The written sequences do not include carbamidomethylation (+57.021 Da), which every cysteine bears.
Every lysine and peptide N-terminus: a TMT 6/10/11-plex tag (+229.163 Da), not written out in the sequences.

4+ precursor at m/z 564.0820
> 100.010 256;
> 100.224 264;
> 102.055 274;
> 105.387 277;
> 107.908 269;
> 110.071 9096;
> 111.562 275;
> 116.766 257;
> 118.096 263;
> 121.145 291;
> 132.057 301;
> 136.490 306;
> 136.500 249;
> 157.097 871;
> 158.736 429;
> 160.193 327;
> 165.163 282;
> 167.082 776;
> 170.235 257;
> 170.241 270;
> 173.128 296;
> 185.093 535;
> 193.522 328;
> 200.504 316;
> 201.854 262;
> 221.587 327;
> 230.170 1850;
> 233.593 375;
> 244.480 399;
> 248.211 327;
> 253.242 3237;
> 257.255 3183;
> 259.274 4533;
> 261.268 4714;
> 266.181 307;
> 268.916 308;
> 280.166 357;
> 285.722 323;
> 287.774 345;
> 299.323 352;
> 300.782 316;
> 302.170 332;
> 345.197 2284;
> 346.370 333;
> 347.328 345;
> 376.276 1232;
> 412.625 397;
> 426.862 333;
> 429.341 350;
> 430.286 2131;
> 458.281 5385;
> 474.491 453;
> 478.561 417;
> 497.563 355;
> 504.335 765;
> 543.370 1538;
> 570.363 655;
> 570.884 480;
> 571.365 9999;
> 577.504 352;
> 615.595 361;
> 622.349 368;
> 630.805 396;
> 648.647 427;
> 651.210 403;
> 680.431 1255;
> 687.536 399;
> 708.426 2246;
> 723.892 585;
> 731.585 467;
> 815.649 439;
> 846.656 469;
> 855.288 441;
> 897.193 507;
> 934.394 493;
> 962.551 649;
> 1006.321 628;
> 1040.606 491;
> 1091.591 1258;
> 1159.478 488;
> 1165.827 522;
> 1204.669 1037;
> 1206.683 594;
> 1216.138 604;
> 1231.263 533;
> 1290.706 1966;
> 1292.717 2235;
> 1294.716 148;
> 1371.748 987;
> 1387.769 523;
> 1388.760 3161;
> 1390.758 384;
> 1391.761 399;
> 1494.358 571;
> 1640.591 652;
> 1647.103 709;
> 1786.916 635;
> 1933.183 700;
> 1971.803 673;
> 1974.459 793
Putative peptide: DLLHPSLEEEKQK
Assignment confidence: very high, 98%
Other candidates: n/a
Modified residues: only the fixed ones | Chemical formula: C92[13C]12H172N21[15N]3O30 | Calculated monoisotopic mass: 2252.2985 Da | Cleavages seen: 6 of 12 | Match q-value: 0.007 | Protein match: 40S ribosomal protein S27 (MGAL_10B026929, A0A8B6CVW2) | Taxon: Mytilus galloprovincialis | Measured neutral mass: 2252.299 Da | Stretches of unproven order: P5-K11
Peak labels: Imm-E (102.06) | Imm-H (110.07) | cleaved tag (230.17) | b1 (345.20) | y1 (376.28) | a2 (430.29) | b2 (458.28) | y2 (504.34) | a3 (543.37) | b3 (571.37) | a4 (680.43) | b4 (708.43)

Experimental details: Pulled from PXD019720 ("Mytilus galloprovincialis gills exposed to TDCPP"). Organism(s): Mytilus galloprovincialis. The sample: run type: fraction series; material: gills; mixed conditions: control, solvent control (acetone) and TDCPP 10 µg/L at 7 and 28 days; extract: high pH reversed-phase peptide fraction; fraction: fraction 5. The digesting enzyme was trypsin. Data acquired on LTQ Orbitrap Elite.